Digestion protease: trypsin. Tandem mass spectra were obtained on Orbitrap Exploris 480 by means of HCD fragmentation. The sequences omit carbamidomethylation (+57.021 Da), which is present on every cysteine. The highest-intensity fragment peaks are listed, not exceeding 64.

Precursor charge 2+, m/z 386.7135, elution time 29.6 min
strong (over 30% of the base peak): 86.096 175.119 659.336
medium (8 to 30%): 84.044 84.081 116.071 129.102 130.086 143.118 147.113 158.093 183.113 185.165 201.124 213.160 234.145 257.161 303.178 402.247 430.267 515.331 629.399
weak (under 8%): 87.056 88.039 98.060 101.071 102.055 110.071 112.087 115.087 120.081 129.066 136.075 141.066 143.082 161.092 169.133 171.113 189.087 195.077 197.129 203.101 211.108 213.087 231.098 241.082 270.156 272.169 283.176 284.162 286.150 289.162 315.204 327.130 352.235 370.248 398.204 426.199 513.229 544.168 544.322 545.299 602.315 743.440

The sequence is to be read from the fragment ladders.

Precursor m/z = 386.7135, charge = 2+, neutral mass = 771.412 Da.

y ions read from the C-terminal end; the starting point is water plus a proton (19.018):
y1 147.113: +128.095 = K
y2 234.145: +87.032 = S
y4 430.267: +196.122 = a gap, perhaps P + V
y5 545.299: +115.032 = D
y6 602.315: +57.016 = G
y7 659.336: +57.021 = G
The last y ion falls 113.08 short of MH+, which corresponds to L/I

Partial sequence: LGGD(196.122 Da)SK. Leu and Ile weigh the same, so both are written L.

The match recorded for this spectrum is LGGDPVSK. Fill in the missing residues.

196.122: PV, 196.121 by calculation
The whole peptide comes to 771.413 Da, against 771.412 measured.

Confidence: high
Peak identities: 84.081: Imm-K-17, 86.096: Imm-L/I, 88.039: Imm-D, 129.102: y1-18, 130.086: y1-17, 143.118: a2, 147.113: y1, 171.113: b2, 234.145: y2, 284.162: int PVS, 315.204: y3-18, 327.130: int GGDP, 430.267: y4, 545.299: y5, 602.315: y6, 659.336: y7